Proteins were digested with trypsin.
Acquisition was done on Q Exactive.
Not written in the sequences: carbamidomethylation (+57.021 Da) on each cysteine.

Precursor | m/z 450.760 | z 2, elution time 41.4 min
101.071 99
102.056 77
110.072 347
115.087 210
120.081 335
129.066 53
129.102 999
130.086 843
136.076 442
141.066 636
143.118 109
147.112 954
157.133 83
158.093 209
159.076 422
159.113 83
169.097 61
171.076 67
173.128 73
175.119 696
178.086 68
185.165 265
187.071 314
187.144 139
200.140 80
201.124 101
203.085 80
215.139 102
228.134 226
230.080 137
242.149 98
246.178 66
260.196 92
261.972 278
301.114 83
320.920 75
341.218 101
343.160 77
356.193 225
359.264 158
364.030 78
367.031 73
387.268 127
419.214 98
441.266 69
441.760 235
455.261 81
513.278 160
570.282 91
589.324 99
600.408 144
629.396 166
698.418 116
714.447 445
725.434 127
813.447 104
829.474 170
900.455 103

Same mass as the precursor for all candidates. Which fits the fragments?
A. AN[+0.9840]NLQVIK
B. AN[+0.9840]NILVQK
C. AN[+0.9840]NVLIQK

A, i.e. AN[+0.9840]NLQVIK. Matched b and y ions stand at 8 for A, 6 for B and 6 for C.

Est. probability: 99%
Fragment assignments: y1-H2O at 129.10, y1 at 147.11, y1-NH3 at 130.09, y6 at 714.45, a2 at 159.08, b2 at 187.07, int. NLQ at 356.19, y7 at 829.47, y3 at 359.26, y5 at 600.41, int. LQV at 341.22, immonium Q at 101.07, y2 at 260.20, b3 at 301.11, int. NLQV at 455.26, int. N[+0.9840]NL at 343.16